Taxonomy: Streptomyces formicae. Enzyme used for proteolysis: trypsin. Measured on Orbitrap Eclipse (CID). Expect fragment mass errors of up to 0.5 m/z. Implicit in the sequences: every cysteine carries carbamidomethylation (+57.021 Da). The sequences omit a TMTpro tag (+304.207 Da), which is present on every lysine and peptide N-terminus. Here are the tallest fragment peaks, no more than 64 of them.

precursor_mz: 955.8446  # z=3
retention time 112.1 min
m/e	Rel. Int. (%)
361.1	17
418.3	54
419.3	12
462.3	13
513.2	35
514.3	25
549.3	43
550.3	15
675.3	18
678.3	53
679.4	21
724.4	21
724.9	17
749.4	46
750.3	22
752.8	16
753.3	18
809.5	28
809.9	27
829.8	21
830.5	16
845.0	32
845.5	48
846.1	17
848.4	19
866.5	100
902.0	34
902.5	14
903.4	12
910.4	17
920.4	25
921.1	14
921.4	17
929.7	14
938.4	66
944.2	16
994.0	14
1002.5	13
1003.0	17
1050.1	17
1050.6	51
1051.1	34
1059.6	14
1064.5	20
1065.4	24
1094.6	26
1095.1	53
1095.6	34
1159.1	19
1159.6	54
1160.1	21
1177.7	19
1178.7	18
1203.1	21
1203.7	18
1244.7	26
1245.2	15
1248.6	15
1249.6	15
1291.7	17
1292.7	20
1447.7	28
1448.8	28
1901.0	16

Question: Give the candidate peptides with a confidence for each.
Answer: LPSDLYGGLAGVGLALDSLAESTGER, 99%

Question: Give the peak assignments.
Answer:
* 361.1 = y3
* 462.3 = y4
* 549.3 = y5
* 678.3 = y6
* 749.4 = y7
* 1064.5 = y10
* 1177.7 = y11
* 1248.6 = y12
* 418.3 = b1
* 830.5 = b5
* 1050.6 = b7
* 1291.7 = b10
* 1447.7 = b12
* 724.4 = b12²⁺
* 753.3 = b13²⁺
* 809.5 = b14²⁺
* 845.0 = b15²⁺
* 902.0 = b16²⁺
* 1003.0 = b18²⁺
* 1095.1 = b20²⁺
* 1159.1 = b21²⁺
* 1203.1 = b22²⁺
* 1050.1 = b19-H2O²⁺
* 419.3 = b1 isotope
* 550.3 = y5 isotope
* 679.4 = y6 isotope
* 750.3 = y7 isotope
* 1249.6 = y12 isotope
* 1448.8 = b12 isotope

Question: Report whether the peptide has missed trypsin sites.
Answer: Count: 0.

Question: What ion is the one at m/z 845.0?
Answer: The peak at m/z 845.0 belongs to b15²⁺, i.e. the first 15 residues (LPSDLYGGLAGVGLA), charge 2+.

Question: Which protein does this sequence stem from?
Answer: non-specific serine/threonine protein kinase (KY5_2389c, A0A291Q7F2), residues 653 to 678.